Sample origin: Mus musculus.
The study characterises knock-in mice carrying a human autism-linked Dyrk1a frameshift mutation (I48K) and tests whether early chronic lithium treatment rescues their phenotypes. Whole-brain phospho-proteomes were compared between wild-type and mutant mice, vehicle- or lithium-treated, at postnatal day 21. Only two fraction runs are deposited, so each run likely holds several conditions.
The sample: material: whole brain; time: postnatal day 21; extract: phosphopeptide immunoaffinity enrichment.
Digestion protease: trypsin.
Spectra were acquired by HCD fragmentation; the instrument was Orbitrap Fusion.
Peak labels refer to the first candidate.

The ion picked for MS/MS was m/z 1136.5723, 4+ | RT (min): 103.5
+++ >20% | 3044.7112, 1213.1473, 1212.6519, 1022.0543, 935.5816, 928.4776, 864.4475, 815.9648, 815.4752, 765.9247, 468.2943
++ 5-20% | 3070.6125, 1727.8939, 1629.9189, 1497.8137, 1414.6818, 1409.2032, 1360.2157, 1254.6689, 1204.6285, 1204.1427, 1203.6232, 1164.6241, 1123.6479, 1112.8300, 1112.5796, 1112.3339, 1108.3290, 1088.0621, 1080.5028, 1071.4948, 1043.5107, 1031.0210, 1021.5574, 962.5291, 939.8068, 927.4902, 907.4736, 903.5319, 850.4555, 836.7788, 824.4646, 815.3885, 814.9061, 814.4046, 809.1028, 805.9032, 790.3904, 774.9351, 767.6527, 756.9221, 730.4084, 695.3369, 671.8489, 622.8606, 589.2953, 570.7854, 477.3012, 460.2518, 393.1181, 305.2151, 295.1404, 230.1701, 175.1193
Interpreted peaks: 175.1193 (y1+), 460.2518 (y4+), 589.2953 (y5+), 814.4046 (y7+), 927.4902 (y8+), 1021.5574 (y15++), 1212.6519 (y19++), 671.8489 (b6++), 814.9061 (b9++), 1727.8939 (b10+), 864.4475 (b10++), 1204.1427 (y19-NH3++), 935.5816 (b3-H3PO4+), 468.2943 (b3-H3PO4++), 622.8606 (b6-H3PO4++), 730.4084 (b8-H3PO4++), 765.9247 (b9-H3PO4++), 805.9032 (b9-H2O++), 1629.9189 (b10-H3PO4+), 393.1181 (internal PNT(+79.97)), 305.2151 (cleaved tag)
Top hit: (+304.21)-EK(+304.21)S(+79.97)PPDQSAVPNT(+79.97)PPSTPVK(+304.21)LEEDLPQEPTSR
Reliability: 85%
Lower-ranked matches: another sequence or form (15%)
Elemental formula: C173[13C]21H317N43[15N]6O70P2; Monoisotopic mass: 4542.2754 Da; Precursor error: -3.4 ppm; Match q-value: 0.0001; Protein's organism: Mus musculus; Observed mass: 4542.260 Da